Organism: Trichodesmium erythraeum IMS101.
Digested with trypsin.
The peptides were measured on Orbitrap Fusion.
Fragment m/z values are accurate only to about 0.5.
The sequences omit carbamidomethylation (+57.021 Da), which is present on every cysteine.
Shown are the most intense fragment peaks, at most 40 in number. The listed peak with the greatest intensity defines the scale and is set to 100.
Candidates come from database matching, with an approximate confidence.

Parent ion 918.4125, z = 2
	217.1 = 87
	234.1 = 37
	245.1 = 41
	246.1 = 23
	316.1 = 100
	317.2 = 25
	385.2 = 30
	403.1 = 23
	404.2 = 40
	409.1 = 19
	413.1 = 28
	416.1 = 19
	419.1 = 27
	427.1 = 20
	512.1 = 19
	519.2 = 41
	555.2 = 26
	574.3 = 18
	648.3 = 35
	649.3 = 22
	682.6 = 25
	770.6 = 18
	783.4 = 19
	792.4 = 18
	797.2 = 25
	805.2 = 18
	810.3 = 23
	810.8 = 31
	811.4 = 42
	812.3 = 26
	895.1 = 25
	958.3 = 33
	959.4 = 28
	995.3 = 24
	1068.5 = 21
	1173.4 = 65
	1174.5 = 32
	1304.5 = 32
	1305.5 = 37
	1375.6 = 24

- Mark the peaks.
    234.1 y2
  404.2 y4
  519.2 y5
  648.3 y6
  811.4 y7
  958.3 y8
  1173.4 y10
  1304.5 y11
  1375.6 y12
  810.8 y14^2
  217.1 b2
  1068.5 y9-18
  812.3 y7 isotope
  1174.5 y10 isotope

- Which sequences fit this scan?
  SEPFAMSQFYEDVASK
Confidence: confident, 99%

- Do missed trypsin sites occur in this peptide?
  There are none.